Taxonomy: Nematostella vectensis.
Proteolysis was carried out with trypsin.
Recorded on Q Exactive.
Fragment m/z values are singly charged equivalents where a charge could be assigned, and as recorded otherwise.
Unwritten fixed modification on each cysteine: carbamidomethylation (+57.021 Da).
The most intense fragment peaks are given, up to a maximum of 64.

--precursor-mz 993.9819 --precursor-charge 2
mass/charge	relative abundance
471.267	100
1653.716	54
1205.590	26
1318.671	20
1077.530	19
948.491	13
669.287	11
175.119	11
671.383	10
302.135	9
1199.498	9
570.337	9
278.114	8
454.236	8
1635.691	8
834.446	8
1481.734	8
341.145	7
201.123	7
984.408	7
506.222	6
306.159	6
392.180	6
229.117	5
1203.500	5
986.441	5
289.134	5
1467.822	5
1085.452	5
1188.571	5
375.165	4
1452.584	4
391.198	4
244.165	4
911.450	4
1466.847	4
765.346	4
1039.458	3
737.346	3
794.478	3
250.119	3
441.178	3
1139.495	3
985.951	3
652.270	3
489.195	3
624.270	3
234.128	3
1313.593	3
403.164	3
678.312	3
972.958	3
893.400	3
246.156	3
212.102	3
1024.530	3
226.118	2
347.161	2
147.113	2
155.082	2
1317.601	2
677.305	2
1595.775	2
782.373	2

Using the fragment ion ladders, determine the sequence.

The uncharged mass of the precursor at m/z 993.9819 (2+) is 1985.949 Da.

y series from the C-terminal end, starting value H2O + H+ (19.018):
y1 175.119: +156.101 = R
y2 246.156: +71.037 = A
y4 471.267: +225.111 = a gap that may be P + Q (this step gives no order)
y5 570.337: +99.070 = V
y6 671.383: +101.046 = T
y7 834.446: +163.063 = Y
y8 948.491: +114.045 = N
y9 1077.530: +129.039 = E
y10 1205.590: +128.060 = Q
y11 1318.671: +113.081 = L/I
y12 1481.734: +163.063 = Y
y13 1595.775: +114.041 = N
From the last y ion up to MH+: 391.18 = residues not identified by this step

b series, read from the N-terminus, starting from a proton (1.007):
b2 229.117: +228.110 = a gap that may be D + L/I, or E + V, or M + P (this step gives no order)
b3 392.180: +163.063 = Y
b4 506.222: +114.042 = N
b5 669.287: +163.065 = Y
b6 782.373: +113.086 = L/I
b8 1039.458: +257.085 = a gap that may be C(+57.02) + P, or E + Q (this step gives no order)

Sequence with mass gaps: (228.110 Da)YNYLQENYTV(225.111 Da)AR. Read L as L or I.

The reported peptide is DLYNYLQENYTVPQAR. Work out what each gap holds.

228.110 = DL (calculated 228.111)
225.111 = PQ (calculated 225.111)
Its calculated mass is 1985.948 Da, and the precursor gives 1985.949.

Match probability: 99%
Assigned peaks:
mz,ion
175.119,y1
201.123,a2
226.118,int. PQ
229.117,b2
246.156,y2
250.119,int. YN-CO
278.114,int. YN
391.198,int. LYN
392.180,b3
441.178,int. YNY
454.236,y4-NH3
471.267,y4
489.195,b4-NH3
506.222,b4
570.337,y5
652.270,b5-NH3
669.287,b5
671.383,y6
765.346,b6-NH3
782.373,b6
834.446,y7
893.400,b7-NH3
948.491,y8
1039.458,b8
1077.530,y9
1188.571,y10-NH3
1205.590,y10
1318.671,y11
1481.734,y12
1595.775,y13